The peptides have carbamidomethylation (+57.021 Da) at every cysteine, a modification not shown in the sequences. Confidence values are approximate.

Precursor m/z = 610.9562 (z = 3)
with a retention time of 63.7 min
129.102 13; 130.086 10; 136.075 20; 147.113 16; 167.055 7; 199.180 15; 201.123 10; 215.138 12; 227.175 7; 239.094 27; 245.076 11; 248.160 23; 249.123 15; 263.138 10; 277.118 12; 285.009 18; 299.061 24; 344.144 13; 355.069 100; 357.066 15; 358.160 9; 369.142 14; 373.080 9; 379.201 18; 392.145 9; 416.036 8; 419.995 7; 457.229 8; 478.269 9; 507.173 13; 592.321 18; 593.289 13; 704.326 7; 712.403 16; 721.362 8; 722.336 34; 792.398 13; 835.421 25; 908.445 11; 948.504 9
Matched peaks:
147.113: y1
248.160: y2
379.201: y3
478.269: y4
722.336: y6
835.421: y7
948.504: y8
277.118: b2
392.145: b3
507.173: b4
129.102: y1-H2O
130.086: y1-NH3
704.326: y6-H2O
249.123: a2
344.144: int(EDV)
358.160: int(IED)
457.229: int(IEDV)
Best match: FEDDFTQLIEDVMTK
Confidence in the match: near certain
Mods: none; Chemical formula: C81H123N17O29S; Calculated monoisotopic mass: 1829.8393 Da; Share of listed intensity explained: 38%; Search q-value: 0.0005; Taxon: Coprothermobacter proteolyticus; Order not shown by the fragments: F1-E2, F5-Q7, E10-D11

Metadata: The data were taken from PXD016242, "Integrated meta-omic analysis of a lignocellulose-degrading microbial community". The sample: organism: SEM1b microbial consortium (Ruminiclostridium thermocellum, Coprothermobacter proteolyticus, Methanothermobacter thermautotrophicus and others); material: cells from culture; medium: spruce cellulose medium; time: 18 h. Enzymatic digestion was performed using trypsin. Setup: Q Exactive, HCD.